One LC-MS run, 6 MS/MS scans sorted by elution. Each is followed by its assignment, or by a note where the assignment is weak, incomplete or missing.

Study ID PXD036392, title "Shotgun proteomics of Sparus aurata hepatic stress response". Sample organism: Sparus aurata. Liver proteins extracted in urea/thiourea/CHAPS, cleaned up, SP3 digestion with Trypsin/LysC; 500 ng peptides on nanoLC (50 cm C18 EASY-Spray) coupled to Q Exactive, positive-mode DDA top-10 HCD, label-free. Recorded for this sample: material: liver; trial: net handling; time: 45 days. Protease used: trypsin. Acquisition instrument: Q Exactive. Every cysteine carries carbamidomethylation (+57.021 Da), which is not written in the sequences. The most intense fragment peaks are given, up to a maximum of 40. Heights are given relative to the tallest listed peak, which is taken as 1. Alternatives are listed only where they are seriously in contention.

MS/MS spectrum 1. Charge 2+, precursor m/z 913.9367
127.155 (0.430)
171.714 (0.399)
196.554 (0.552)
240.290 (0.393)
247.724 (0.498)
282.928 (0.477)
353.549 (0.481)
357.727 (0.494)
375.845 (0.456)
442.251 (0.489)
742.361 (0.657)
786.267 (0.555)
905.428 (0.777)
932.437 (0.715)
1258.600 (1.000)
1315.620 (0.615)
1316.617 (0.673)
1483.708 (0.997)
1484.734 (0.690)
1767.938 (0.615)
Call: QAGSPAGPASADQTQEVGR [60%]; alternatively other [40%]
Explained peaks: 932.437 -> y8 | 1258.600 -> y12 | 1315.620 -> y13 | 1483.708 -> y15 | 742.361 -> y15 2+ | 1316.617 -> y13 isotope

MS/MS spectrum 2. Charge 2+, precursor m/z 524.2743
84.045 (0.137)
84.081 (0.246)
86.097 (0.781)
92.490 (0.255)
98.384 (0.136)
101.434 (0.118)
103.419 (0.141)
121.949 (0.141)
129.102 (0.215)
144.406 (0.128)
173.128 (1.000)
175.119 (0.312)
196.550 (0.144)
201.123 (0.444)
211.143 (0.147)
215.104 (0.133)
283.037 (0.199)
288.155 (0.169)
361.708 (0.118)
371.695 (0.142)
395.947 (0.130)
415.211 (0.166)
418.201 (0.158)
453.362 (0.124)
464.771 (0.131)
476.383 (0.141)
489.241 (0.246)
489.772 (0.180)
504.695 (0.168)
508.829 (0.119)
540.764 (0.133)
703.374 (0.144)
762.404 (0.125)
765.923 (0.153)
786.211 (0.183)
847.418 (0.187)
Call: SLSGTLAQDR [99%]
Error: -1.5 ppm
Order not shown by the fragments: S1-L2, T5-L6, Q8-D9
Explained peaks: 175.119 -> y1 | 418.201 -> y3 | 489.241 -> y4 | 703.374 -> y6 | 847.418 -> y8 | 201.123 -> b2 | 288.155 -> b3 | 371.695 -> y7-H2O 2+ | 415.211 -> y8-H2O 2+ | 173.128 -> a2 | 84.045 -> imm Q-NH3 | 86.097 -> imm L/I

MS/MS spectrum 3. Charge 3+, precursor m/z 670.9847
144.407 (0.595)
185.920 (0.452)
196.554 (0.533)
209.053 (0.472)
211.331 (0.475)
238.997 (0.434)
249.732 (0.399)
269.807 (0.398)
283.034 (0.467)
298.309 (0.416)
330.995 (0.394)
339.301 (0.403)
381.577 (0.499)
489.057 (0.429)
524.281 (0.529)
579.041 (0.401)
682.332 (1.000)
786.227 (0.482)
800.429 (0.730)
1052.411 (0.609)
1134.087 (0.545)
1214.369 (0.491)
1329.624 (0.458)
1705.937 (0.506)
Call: IHGTCIPMDGEYLTFTR [60%]; alternatively other [40%]
Explained peaks: 524.281 -> y4 | 800.429 -> y6 | 1329.624 -> y11 | 682.332 -> b6

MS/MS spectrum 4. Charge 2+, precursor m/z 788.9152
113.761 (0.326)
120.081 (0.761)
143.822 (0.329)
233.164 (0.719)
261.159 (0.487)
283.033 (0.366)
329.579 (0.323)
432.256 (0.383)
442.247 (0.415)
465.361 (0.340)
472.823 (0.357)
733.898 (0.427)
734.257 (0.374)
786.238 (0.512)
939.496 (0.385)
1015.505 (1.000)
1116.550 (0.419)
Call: FISITPEELDSVAR [90%]
Error: +0.9 ppm
Order not shown by the fragments: F1-I2, S3-I4, P6-D10, S11-R14
Explained peaks: 432.256 -> y4 | 1015.505 -> y9 | 1116.550 -> y10 | 261.159 -> b2 | 233.164 -> a2 | 120.081 -> imm F

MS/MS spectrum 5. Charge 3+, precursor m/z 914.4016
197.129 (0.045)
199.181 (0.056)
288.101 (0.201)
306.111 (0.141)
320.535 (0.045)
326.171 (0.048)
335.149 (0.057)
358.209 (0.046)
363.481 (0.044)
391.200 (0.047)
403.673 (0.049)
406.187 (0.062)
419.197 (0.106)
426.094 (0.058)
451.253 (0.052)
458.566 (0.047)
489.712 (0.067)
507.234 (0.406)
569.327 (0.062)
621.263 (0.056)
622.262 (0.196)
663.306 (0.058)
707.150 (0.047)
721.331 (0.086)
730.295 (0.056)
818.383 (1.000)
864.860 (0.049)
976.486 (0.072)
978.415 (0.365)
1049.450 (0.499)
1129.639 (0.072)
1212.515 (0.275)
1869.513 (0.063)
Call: SSMIYDVINASSNFYACPVDTACR [90%]
Error: -3.7 ppm
Order not shown by the fragments: S1-M3, Y5-F14, C23-R24
Explained peaks: 335.149 -> y2 | 406.187 -> y3 | 507.234 -> y4 | 622.262 -> y5 | 721.331 -> y6 | 818.383 -> y7 | 978.415 -> y8 | 489.712 -> y8 2+ | 1049.450 -> y9 | 1212.515 -> y10 | 306.111 -> b3 | 419.197 -> b4 | 288.101 -> b3-H2O | 391.200 -> a4 | 197.129 -> internal-PV

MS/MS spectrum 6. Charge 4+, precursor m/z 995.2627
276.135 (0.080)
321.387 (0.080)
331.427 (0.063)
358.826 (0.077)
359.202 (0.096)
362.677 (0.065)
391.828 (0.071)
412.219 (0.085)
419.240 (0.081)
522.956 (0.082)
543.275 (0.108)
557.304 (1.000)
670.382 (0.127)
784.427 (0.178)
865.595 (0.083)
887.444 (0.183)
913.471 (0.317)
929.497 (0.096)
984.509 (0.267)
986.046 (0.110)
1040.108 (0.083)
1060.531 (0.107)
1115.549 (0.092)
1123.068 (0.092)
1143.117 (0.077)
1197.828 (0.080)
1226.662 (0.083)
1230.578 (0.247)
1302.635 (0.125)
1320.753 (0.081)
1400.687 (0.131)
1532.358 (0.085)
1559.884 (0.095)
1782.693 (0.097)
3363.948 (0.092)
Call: QTSIPIEHRVPFLEINIPSMFQGIDMAENLPTSPR [90%]
Error: +0.9 ppm
Order not shown by the fragments: Q1-Q22, G23-I24, P31-T32, S33-R35
Explained peaks: 359.202 -> y3 | 557.304 -> y5 | 670.382 -> y6 | 784.427 -> y7 | 913.471 -> y8 | 984.509 -> y9 | 1115.549 -> y10 | 1230.578 -> y11 | 1400.687 -> y13 | 412.219 -> b4-H2O | 929.497 -> b16-NH3 2+ | 986.046 -> b17-NH3 2+ | 1143.117 -> b20-H2O 2+ | 276.135 -> internal-FQ